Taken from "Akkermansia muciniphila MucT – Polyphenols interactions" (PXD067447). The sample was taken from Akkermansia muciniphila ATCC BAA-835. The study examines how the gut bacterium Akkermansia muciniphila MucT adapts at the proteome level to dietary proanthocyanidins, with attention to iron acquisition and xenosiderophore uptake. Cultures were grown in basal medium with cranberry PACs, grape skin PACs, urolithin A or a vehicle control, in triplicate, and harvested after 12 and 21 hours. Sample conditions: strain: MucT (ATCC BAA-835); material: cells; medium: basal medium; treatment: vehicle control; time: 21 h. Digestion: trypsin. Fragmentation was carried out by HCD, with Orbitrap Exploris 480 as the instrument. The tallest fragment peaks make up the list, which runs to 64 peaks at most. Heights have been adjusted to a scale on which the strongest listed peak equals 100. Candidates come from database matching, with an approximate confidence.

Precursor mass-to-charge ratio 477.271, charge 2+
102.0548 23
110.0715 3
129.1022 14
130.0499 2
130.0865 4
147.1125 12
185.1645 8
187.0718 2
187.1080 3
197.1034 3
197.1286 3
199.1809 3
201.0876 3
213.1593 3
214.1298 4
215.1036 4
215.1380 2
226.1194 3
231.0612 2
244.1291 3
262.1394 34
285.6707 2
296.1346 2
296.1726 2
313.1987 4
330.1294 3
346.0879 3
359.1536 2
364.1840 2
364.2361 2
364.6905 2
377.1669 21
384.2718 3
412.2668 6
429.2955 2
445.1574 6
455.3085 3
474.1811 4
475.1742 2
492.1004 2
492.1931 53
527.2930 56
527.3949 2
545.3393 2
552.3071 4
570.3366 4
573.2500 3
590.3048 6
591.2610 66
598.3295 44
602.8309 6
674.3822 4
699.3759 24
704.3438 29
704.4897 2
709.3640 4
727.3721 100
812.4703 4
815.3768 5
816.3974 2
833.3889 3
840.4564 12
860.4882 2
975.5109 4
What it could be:
1) LLHPGFGGR, 0.75
Explained peaks:
102.0548 23 none
110.0715 3 Imm-H
129.1022 14 none
130.0499 2 none
130.0865 4 none
147.1125 12 none
185.1645 8 none
187.0718 2 none
187.1080 3 none
197.1034 3 none
197.1286 3 none
199.1809 3 a2
201.0876 3 none
213.1593 3 none
214.1298 4 none
215.1036 4 none
215.1380 2 none
226.1194 3 none
231.0612 2 none
244.1291 3 none
262.1394 34 none
285.6707 2 none
296.1346 2 none
296.1726 2 none
313.1987 4 none
330.1294 3 none
346.0879 3 none
359.1536 2 none
364.1840 2 y7++
364.2361 2 b3
364.6905 2 none
377.1669 21 none
384.2718 3 none
412.2668 6 none
429.2955 2 none
445.1574 6 none
455.3085 3 none
474.1811 4 none
475.1742 2 none
492.1004 2 none
492.1931 53 none
527.2930 56 none
527.3949 2 none
545.3393 2 none
552.3071 4 none
570.3366 4 none
573.2500 3 none
590.3048 6 y6
591.2610 66 none
598.3295 44 none
602.8309 6 none
674.3822 4 none
699.3759 24 none
704.3438 29 none
704.4897 2 none
709.3640 4 none
727.3721 100 y7
812.4703 4 none
815.3768 5 none
816.3974 2 none
833.3889 3 none
840.4564 12 y8
860.4882 2 none
975.5109 4 none
Probable second peptide in the scan: GRVVDAEIVDDDK/3 at m/z 477.58, with y1 147.1125 | b2 214.1298 | y2 262.1394 | b3 313.1987 | y3 377.1669 | b4 412.2668 | y4 492.1931 | b5 527.2930 | y5 591.2610 | b6 598.3295 | y7 833.3889